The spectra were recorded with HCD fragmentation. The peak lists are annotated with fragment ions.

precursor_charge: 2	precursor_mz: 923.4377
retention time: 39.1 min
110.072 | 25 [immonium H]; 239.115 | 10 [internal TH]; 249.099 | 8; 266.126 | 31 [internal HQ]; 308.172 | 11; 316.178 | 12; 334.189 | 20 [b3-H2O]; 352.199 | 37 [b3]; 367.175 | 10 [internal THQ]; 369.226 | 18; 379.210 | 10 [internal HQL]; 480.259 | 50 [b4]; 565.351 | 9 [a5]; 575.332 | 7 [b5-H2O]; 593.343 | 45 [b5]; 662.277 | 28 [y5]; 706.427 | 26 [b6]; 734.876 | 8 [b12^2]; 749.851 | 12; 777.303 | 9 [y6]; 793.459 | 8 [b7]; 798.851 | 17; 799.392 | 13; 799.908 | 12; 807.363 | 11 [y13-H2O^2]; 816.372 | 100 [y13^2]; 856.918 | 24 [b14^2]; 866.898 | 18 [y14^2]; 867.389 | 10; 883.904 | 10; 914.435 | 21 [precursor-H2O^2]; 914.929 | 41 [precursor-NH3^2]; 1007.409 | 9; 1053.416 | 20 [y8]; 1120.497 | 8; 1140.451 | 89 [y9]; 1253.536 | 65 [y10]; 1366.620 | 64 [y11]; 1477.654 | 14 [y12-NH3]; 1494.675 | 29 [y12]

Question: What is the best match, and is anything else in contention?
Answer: LTHQLLSEFDRQEDD
Match confidence: almost certain

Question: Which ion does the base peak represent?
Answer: At m/z 816.372: y13^2, corresponding to the last 13 residues (HQLLSEFDRQEDD), charge 2+.

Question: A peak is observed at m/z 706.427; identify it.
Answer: Identity of m/z 706.427: b6 - the first 6 residues (LTHQLL), charge 1+.

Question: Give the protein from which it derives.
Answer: Protein N-terminal asparagine amidohydrolase (NTAN1, Q96AB6), residues 139 to 153.

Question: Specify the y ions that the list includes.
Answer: y5, y6, y8, y9, y10, y11, y12, y13 and y14.